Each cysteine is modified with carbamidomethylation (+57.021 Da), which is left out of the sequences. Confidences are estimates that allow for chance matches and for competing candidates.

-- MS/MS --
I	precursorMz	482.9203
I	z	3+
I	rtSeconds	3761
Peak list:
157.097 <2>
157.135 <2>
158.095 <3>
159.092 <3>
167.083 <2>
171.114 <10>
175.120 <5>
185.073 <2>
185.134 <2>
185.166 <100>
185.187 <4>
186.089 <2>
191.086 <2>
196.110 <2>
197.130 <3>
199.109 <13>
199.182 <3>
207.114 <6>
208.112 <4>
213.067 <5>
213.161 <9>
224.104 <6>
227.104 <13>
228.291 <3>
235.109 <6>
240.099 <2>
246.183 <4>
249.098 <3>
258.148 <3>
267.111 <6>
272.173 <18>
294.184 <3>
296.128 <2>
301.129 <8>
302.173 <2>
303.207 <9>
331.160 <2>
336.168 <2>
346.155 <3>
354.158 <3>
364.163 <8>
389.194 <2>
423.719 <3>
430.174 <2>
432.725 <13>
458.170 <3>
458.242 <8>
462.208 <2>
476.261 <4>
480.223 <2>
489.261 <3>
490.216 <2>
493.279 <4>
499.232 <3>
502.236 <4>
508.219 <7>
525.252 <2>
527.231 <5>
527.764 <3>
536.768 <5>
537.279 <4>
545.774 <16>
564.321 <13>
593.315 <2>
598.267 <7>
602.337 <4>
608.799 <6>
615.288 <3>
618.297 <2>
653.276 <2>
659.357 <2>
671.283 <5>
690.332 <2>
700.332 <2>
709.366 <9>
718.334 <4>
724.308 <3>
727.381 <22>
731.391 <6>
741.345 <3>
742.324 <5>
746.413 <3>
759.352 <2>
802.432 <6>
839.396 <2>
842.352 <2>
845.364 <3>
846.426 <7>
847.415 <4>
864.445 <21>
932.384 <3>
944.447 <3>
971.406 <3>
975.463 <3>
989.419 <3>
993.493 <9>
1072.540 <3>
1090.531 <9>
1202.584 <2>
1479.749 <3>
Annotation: 246.18 [y2 +VK]; 303.21 [y3 +G]; 493.28 [y4 +W[Trp->Kynurenin]]; 564.32 [y5 +A]; 727.38 [y6 +Y]; 864.45 [y7 +H]; 432.73 [y7^2]; 993.49 [y8 +E]; 1090.53 [y9 +P]; 545.77 [y9^2]; 213.16 [b2 +VI]; 476.26 [y4-17]; 847.42 [y7-17]; 975.46 [y8-18]; 1072.54 [y9-18]; 536.77 [y9-18^2]; 608.80 [y11-18^2]; 185.17 [a2]; 157.10 [internal GV]; 171.11 [internal IG]; 199.11 [internal PE-28]; 207.11 [internal YA-28]; 227.10 [internal PE]; 235.11 [internal YA]; 249.10 [internal EH-18]; 258.15 [internal IGS]; 267.11 [internal EH]; 301.13 [internal HY]; 346.16 [internal PEH-18]; 364.16 [internal PEH]; 430.17 [internal EHY]; 527.23 [internal PEHY]; 598.27 [internal PEHYA]; 159.09 [imm. W]
Proposed sequence: VIGSPEHYAW[Trp->Kynurenin]GVK (confidence 0.90)
Modifications: oxidation to kynurenine on W10 | Elemental formula: C67H99N17O19 | Precursor mass error: +6.0 ppm | Cleavages seen: 9 of 12 | Order not shown by the fragments: V1-I2, G3-S4, V12-K13

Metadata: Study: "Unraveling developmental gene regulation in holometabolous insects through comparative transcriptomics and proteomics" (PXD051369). The material is from Bombyx mori. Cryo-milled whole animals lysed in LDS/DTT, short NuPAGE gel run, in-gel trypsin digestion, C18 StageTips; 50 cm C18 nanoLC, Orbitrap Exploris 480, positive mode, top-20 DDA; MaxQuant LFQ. Sample details: material: whole animal; time: egg, freshly laid (white); stage: egg. Digestion protease: trypsin. Mass spectrometer Orbitrap Exploris 480, fragmentation HCD.